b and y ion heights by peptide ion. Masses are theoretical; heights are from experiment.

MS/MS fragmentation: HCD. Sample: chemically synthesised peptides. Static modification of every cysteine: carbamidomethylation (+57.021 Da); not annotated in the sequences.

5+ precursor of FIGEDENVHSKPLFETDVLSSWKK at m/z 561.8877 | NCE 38
147.113 24 y1
261.160 22 b2
275.208 41 y2
318.179 12 y5++
318.181 12 b3
374.721 7 y6++
424.255 3 y7++
461.287 23 y3
532.293 3 y9++
548.319 32 y4
635.351 100 y5
670.348 4 y11++
677.325 8 b12++
748.435 44 y6
847.504 13 y7
962.531 11 y8
1063.578 16 y9
1192.621 8 y10
1339.689 10 y11
1549.826 4 y13

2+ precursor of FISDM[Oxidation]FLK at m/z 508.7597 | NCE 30
147.113 4 y1
260.197 4 y2
261.160 13 b2
348.192 1 b3
407.265 3 y3
435.225 1 y7++
554.301 7 y4
610.254 4 b5
669.328 4 y5
756.360 100 y6
869.444 11 y7

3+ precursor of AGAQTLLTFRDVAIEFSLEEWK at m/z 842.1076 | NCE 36
129.066 47 b2
147.113 42 y1
200.103 62 b3
328.162 9 b4
333.192 100 y2
429.209 7 b5
462.235 22 y3
542.293 5 b6
591.277 26 y4
704.361 20 y5
791.393 36 y6
884.949 10 y14++
935.473 8 y15++
938.462 44 y7
992.015 32 y16++
1048.557 20 y17++
1067.504 34 y8
1099.081 22 y18++
1174.621 16 b11
1180.589 9 y9
1251.626 20 y10
1273.690 8 b12
1344.727 9 b13

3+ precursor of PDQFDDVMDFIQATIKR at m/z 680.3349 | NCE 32
175.119 22 y1
213.087 27 b2
259.176 2 y4++
294.695 5 y5++
303.214 8 y2
341.146 32 b3
358.724 9 y6++
415.266 11 y7++
416.298 7 y3
488.214 7 b4
488.801 13 y8++
517.346 26 y4
546.314 12 y9++
588.383 50 y5
603.241 11 b5
611.834 16 y10++
661.368 11 y11++
716.441 100 y6
718.268 23 b6
718.882 12 y12++
776.395 20 y13++
817.336 22 b7
829.525 31 y7
913.959 15 y15++
948.377 5 b8
971.472 24 y16++
976.594 14 y8
1063.404 32 b9
1091.621 19 y9
1210.472 13 b10
1222.661 15 y10

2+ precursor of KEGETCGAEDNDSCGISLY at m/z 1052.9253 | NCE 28
182.081 69 y1
258.145 36 b2
295.165 56 y2
382.197 63 y3
444.209 27 b4
545.257 39 b5
653.746 25 b12++
697.262 19 b13++
705.287 38 b6
762.309 38 b7
777.278 29 b14++
799.365 18 y7
805.788 95 b15++
833.346 89 b8
862.330 44 b16++
905.846 60 b17++
962.388 100 b9
1077.415 47 b10
1191.458 33 b11
1306.485 25 b12
1393.517 27 b13

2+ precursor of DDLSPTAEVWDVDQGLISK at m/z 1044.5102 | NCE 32
147.113 11 y1
231.061 27 b2
234.145 49 y2
344.145 60 b3
347.229 35 y3
431.177 50 b4
460.313 9 y4
517.334 30 y5
528.230 3 b5
629.278 9 b6
645.393 41 y6
700.315 13 b7
760.420 44 y7
829.425 40 y15++
859.488 35 y8
872.941 4 y16++
928.426 13 b9
974.515 60 y9
1114.505 4 b10
1160.595 100 y10
1259.663 39 y11
1388.706 26 y12
1459.743 14 y13
1560.790 6 y14
1657.843 16 y15

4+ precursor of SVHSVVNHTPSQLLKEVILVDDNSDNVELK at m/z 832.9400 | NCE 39
147.113 50 y1
187.108 24 b2
260.197 48 y2
324.167 100 b3
389.239 38 y3
411.199 52 b4
430.722 38 b8++
459.730 11 y8++
481.246 31 b9++
488.308 18 y4
510.267 34 b5
573.289 13 b11++
586.316 10 b16+++
602.351 38 y5
609.336 37 b6
637.318 53 b12++
693.860 41 b13++
717.378 32 y6
723.378 59 b7
750.402 37 b14++
804.410 38 y7
814.449 9 b15++
860.437 33 b8
878.971 20 b16++
918.453 36 y8
928.505 12 b17++
961.485 40 b9
1033.480 33 y9
1145.570 9 b11
1148.507 59 y10
1247.575 39 y11
1360.659 22 y12
1386.712 9 b13
1499.797 7 b14

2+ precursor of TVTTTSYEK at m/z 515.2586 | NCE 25
147.113 3 y1
201.123 36 b2
276.155 1 y2
302.171 4 b3
403.219 1 b4
415.201 3 y7++
439.219 1 y3
464.735 1 y8++
526.251 2 y4
627.298 7 y5
728.346 10 y6
829.394 100 y7
928.462 1 y8